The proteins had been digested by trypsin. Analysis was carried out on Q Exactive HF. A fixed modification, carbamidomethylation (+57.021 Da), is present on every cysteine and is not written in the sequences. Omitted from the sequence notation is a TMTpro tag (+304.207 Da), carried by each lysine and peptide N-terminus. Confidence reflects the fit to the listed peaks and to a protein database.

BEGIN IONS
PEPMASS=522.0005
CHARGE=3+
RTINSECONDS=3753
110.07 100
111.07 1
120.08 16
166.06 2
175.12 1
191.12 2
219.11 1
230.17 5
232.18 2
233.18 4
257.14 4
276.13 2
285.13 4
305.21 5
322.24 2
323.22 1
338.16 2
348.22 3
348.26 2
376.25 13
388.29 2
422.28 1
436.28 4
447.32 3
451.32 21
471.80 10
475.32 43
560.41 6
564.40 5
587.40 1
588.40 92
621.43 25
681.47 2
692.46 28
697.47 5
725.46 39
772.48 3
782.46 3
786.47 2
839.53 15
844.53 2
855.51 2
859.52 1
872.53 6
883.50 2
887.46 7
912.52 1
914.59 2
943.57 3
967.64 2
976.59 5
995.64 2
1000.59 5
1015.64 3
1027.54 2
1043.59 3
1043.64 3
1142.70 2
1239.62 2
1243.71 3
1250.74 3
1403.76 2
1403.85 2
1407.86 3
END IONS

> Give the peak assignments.
110.07 → imm(H)
120.08 → imm(F)
191.12 → internal-FA-CO
219.11 → internal-FA
257.14 → internal-HF-CO
276.13 → internal-FAG
285.13 → internal-HF
305.21 → whole tag
348.26 → a1
376.25 → b1
447.32 → a2
451.32 → y1
475.32 → b2
560.41 → a3
564.40 → y2
588.40 → b3
621.43 → y3
692.46 → y4
697.47 → a4
725.46 → b4
839.53 → y5
844.53 → a5
872.53 → b5
943.57 → b6
976.59 → y6
1000.59 → b7

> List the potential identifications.
AVIHFAGLK (prob. 99%)

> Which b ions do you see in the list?
b1, b2, b3, b4, b5, b6 and b7.